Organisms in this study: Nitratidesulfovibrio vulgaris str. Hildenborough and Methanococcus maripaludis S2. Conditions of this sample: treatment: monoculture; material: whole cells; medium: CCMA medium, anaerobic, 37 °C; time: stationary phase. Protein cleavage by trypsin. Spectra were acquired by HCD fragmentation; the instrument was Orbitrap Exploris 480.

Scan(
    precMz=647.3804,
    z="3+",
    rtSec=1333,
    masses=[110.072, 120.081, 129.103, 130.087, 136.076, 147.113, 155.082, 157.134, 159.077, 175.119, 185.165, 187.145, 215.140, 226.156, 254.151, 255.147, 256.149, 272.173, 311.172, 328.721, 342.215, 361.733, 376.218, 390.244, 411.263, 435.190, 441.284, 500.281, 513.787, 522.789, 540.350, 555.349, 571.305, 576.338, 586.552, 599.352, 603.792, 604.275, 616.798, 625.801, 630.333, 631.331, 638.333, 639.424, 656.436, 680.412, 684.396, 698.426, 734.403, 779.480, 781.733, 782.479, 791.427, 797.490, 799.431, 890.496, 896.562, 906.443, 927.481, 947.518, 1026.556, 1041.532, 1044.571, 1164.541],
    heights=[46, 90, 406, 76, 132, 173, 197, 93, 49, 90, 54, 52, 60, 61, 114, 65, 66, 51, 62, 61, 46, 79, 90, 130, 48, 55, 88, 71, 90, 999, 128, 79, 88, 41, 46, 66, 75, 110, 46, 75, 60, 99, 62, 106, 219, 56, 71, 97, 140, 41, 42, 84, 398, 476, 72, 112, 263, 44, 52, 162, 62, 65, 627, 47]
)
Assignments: 147.113 y1 +K, 376.218 y3 +TQ, 576.338 y5 +TV, 734.403 y7 +GT, 791.427 y8 +G, 890.496 y9 +V, 947.518 y10 +G, 1044.571 y11 +P, 522.789 y11^2, 342.215 b3 +NKV, 441.284 b4 +V, 540.350 b5 +V, 639.424 b6 +V, 797.490 b8 +TG, 896.562 b9 +V, 129.103 y1-H2O, 130.087 y1-NH3, 1026.556 y11-H2O, 513.787 y11-H2O^2, 361.733 b7-H2O^2, 779.480 b8-H2O, 390.244 b8-H2O^2, 155.082 int. PG, 159.077 int. TG, 254.151 int. GVP, 311.172 int. GVPG
Suggested sequence: NKVVVVTGVPGVGGTTVTQK
Est. probability: 99%
Mods: none; Chemical formula: C85H150N24O27; Calculated monoisotopic mass: 1939.1102 Da; Share of listed intensity explained: 65%; Neutral mass: 1939.119 Da; Order not shown by the fragments: N1-V3, T7-G8, G14-T15, T16-V17, T18-Q19